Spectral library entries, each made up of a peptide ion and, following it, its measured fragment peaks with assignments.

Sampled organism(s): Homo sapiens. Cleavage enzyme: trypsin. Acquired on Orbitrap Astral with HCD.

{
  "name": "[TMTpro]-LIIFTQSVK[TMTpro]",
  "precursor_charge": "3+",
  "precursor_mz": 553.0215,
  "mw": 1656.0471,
  "x": [119.0810, 120.0800, 159.1122, 176.1090, 195.0793, 198.0875, 199.0704, 216.0975, 221.1278, 230.1120, 231.1123, 295.1941, 299.1360, 305.2137, 365.2295, 372.2448, 374.2365, 388.1366, 388.2950, 390.3016, 396.2722, 418.2996, 425.2494, 451.3168, 530.3990, 531.3801, 536.3345, 542.8116, 547.1910, 550.3849, 594.8648, 599.8496, 613.3493, 616.4653, 617.4039, 618.4201, 637.4200, 644.4631, 683.3791, 694.6653, 695.4063, 710.8922, 717.3850, 723.1981, 729.4299, 732.4976, 736.4490, 748.4615, 763.5463, 765.4811, 777.0154, 790.4053, 791.5332, 797.4830, 807.4960, 820.7480, 864.5837, 874.5732, 880.4709, 922.3375, 942.9629, 1034.2667, 1072.6338, 1300.1085],
  "relInt": [100, 555, 42, 74, 53, 96, 36, 87, 107, 149, 89, 53, 82, 126, 62, 32, 36, 32, 76, 102, 63, 294, 51, 658, 36, 999, 203, 44, 83, 295, 47, 52, 39, 63, 48, 32, 441, 835, 98, 84, 35, 131, 54, 128, 34, 59, 55, 52, 72, 86, 137, 32, 320, 30, 52, 43, 34, 82, 51, 217, 97, 47, 34, 295],
  "label": ["", "imm F", "", "", "", "int. QS-H2O", "", "int. QS", "", "int. TQ", "", "", "", "tag ion", "", "", "y4-H2O 2+", "", "", "a1", "", "b1", "y5-NH3 2+", "y1", "", "b2", "", "", "", "y2", "", "", "", "a3", "", "", "y3", "b3", "", "", "", "", "", "", "", "", "", "y4-NH3", "", "y4", "", "", "b4", "", "", "", "", "b5-H2O", "", "", "", "", "", ""]
}
ID confidence: confident, 99%

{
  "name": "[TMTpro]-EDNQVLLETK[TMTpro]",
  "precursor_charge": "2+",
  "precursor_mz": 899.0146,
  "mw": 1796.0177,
  "x": [110.0714, 138.0554, 204.0853, 230.1697, 231.1770, 233.1812, 257.1593, 305.2130, 432.7552, 434.2559, 451.3182, 474.7785, 488.2459, 490.3016, 509.3039, 540.2352, 549.2817, 552.3697, 602.3716, 614.2141, 629.3292, 654.7846, 664.3267, 671.3461, 679.8602, 681.4083, 711.4144, 718.3161, 747.3978, 752.4590, 755.9096, 756.3762, 791.3878, 794.4888, 795.4918, 826.4691, 863.4708, 872.4569, 874.4352, 877.4903, 890.4537, 891.0026, 891.4603, 907.5760, 908.5869, 912.3342, 980.8384, 982.6052, 1003.5297, 1004.5396, 1047.5580, 1062.5565, 1086.8555, 1118.6791, 1163.6085, 1224.5942, 1240.9659, 1245.6650, 1303.6189, 1419.7490, 1469.8615, 1619.8477, 1635.9299, 1789.9913],
  "relInt": [162, 184, 144, 306, 133, 193, 119, 516, 136, 216, 265, 118, 144, 149, 129, 144, 535, 999, 122, 176, 122, 220, 125, 148, 117, 409, 174, 197, 122, 142, 252, 216, 396, 173, 302, 120, 201, 149, 170, 226, 220, 326, 630, 222, 353, 248, 273, 133, 376, 447, 126, 169, 487, 120, 138, 117, 124, 229, 143, 123, 122, 127, 130, 142],
  "label": ["", "", "", "", "", "", "", "tag ion", "", "b1", "y1", "", "", "", "", "", "b2", "y2", "", "", "", "", "", "", "", "y3", "", "", "", "", "", "", "b4", "y4", "", "", "", "", "", "", "b5", "", "", "y5", "", "", "", "", "b6", "b6 isotope", "", "", "", "", "", "", "", "b8", "", "", "", "", "", ""]
}
ID confidence: confident, 99%

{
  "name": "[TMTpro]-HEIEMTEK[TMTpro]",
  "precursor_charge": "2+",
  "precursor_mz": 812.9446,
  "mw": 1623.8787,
  "x": [110.0707, 179.1698, 230.1687, 232.1758, 233.1796, 266.1252, 304.2206, 305.2135, 376.2507, 388.2893, 414.2776, 434.2554, 442.2719, 451.3188, 480.2616, 504.3088, 509.2090, 563.3011, 566.3490, 571.3137, 580.3612, 605.3561, 634.3389, 656.4070, 681.4100, 684.3988, 694.4054, 721.3727, 722.3704, 785.4526, 805.4373, 806.7486, 807.1185, 822.4673, 890.4884, 923.4778, 935.4642, 941.4938, 944.4855, 952.4642, 959.5275, 1001.5173, 1027.5120, 1054.5750, 1057.5608, 1140.1151, 1140.6233, 1141.1112, 1146.5742, 1159.5659, 1174.5735, 1183.6204, 1192.6101, 1304.6061, 1320.6870, 1395.7152, 1434.7205, 1462.7557, 1463.7555, 1464.7579, 1465.7421, 1467.7780, 1468.7535, 1469.7670],
  "relInt": [470, 204, 543, 236, 449, 139, 127, 608, 193, 198, 524, 149, 838, 999, 236, 131, 114, 137, 113, 988, 290, 202, 166, 117, 368, 466, 247, 142, 144, 117, 189, 168, 179, 239, 221, 199, 119, 351, 324, 115, 110, 107, 200, 377, 130, 125, 209, 134, 124, 113, 232, 182, 168, 137, 122, 150, 112, 126, 457, 734, 242, 347, 122, 353],
  "label": ["imm H", "", "", "", "", "", "", "tag ion", "", "", "a1", "", "b1", "y1", "", "", "", "", "", "b2", "y2", "", "", "a3", "y3", "b3", "", "", "", "", "", "", "", "", "", "y5-H2O", "", "y5", "b5", "", "", "", "b6-H2O", "y6", "", "", "", "", "a7", "", "b7", "y7", "", "", "", "", "", "", "", "", "", "", "", ""]
}
ID confidence: confident, 99%